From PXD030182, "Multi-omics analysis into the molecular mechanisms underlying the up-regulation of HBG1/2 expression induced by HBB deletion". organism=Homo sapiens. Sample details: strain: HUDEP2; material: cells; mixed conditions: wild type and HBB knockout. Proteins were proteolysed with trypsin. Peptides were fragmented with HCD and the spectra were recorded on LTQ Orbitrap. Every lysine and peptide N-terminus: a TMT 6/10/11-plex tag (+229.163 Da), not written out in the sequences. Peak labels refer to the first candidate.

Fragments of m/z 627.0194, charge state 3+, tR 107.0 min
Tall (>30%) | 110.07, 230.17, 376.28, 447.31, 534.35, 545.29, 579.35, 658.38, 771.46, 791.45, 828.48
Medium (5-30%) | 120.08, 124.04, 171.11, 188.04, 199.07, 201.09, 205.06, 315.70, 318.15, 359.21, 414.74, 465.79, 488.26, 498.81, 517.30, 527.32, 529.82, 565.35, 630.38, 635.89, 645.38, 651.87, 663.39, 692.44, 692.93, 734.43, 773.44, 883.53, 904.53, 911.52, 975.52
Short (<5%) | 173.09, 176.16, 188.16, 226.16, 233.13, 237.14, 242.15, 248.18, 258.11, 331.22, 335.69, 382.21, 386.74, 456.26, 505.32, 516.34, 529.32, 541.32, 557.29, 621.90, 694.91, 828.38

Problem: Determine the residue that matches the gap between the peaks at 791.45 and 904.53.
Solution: Taking the difference yields 113.08, in agreement with leucine or isoleucine (L/I), residue mass 113.08.

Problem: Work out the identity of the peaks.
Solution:
171.11	LG internal
173.09	AE-CO internal
201.09	AE internal
205.06	GM(ox) internal
230.17	intact tag
242.15	LGA internal
258.11	GAE internal
318.15	LGM(ox) internal
331.22	a1
359.21	b1
376.28	y1
447.31	y2
516.34	y3-H2O
517.30	a2
534.35	y3
545.29	b2
630.38	a3
645.38	y4-H2O
658.38	b3
663.39	y4
734.43	y5
771.46	b4
791.45	y6
828.48	b5
904.53	y7
911.52	b6-CH4SO
975.52	b6

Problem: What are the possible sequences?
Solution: EWLLGM(ox)LGAESAK
P(correct): 99%

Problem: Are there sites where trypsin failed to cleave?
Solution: It has none.